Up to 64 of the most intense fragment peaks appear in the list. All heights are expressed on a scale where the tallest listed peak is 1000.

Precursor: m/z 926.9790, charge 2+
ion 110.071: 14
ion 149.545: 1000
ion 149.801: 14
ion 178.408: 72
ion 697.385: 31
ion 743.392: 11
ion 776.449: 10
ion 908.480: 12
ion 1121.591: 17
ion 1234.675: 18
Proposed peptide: [TMTpro]-TAGYPNVNIHNFTT, 90%
Modified residues: a TMTpro tag on the N-terminus; Mass error: -0.3 ppm; Explained intensity: 8%; Protein: Spectrin beta chain, non-erythrocytic 1 (SPTBN1, Q01082); Organism: Homo sapiens; Observed mass: 1851.943 Da; Stretches of unproven order: T1-Y4, P5-N6, V7-N8, H10-N11, F12-T14
Peak assignments:
110.071	immonium H
697.385	b(4)
743.392	b(11)^2+
908.480	b(6)
1121.591	b(8)
1234.675	b(9)

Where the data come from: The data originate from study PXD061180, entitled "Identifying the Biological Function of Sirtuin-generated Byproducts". The sample material stems from Homo sapiens. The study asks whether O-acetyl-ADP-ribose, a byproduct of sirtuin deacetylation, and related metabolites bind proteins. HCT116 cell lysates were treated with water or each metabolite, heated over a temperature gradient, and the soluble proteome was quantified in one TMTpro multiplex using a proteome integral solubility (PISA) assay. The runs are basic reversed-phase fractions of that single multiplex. Sample details: strain: HCT116; material: cell lysate; extract: soluble fraction after 48-58 °C heat gradient; multiplexed treatments: water control, O-acetyl-ADP-ribose, ADP-ribose, nicotinamide, NAD, AMP (1 mM each). The peptides come from proteins digested with trypsin. Data were collected with HCD fragmentation on Orbitrap Fusion Lumos.